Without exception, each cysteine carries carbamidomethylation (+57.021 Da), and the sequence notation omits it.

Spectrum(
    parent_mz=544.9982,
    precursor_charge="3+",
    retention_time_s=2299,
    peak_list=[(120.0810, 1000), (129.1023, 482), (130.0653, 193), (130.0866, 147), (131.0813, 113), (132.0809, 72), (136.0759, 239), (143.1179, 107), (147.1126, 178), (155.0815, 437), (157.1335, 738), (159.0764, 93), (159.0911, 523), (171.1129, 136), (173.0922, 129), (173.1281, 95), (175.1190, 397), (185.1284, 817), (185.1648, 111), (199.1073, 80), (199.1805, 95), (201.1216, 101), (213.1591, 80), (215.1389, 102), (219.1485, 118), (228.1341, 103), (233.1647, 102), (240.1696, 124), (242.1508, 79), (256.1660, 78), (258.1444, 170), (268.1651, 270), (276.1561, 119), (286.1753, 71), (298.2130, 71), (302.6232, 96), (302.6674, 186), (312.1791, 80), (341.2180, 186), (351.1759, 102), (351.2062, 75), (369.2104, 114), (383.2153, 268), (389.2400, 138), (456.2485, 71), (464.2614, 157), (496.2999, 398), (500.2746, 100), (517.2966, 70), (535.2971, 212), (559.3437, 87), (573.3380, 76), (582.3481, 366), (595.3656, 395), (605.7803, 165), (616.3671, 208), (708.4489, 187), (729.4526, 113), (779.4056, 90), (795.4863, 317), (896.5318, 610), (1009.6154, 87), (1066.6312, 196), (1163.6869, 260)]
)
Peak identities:
143.1179 → internal GI-CO
155.0815 → internal PG
157.1335 → a2
171.1129 → internal GI
173.0922 → internal AT
173.1281 → internal SL-CO
175.1190 → y1
185.1284 → b2
185.1648 → internal LV-CO
199.1073 → internal TP
201.1216 → internal SL
213.1591 → internal LV
215.1389 → internal IT
256.1660 → internal AIA
268.1651 → internal PGI
286.1753 → internal IAT
298.2130 → b3
312.1791 → y2
369.2104 → internal TPGI
383.2153 → y3
389.2400 → y7-H2O^2
456.2485 → internal PGITS
496.2999 → y4
573.3380 → y11-H2O^2
582.3481 → y11^2
595.3656 → y5
708.4489 → y6
795.4863 → y7
896.5318 → y8
1009.6154 → y9
1066.6312 → y10
1163.6869 → y11
Top hit: LAIATPGITSLVIAHR (high, 99%)
Modifications: none; Chemical formula: C74H129N21O20; Mass error: +0.3 ppm; From protein: Iron-sulfur clusters transporter ABCB7, mitochondrial (EmuJ_000928300, A0A068YE79); Location: 625-640

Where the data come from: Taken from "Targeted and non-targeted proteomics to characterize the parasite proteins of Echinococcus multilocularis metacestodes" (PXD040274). The sample is from Echinococcus multilocularis. Experimental condition: material: metacestode vesicle tissue; method: nanoLC C18, Q Exactive, data-dependent label-free. Enzyme: trypsin. Dissociation method: HCD.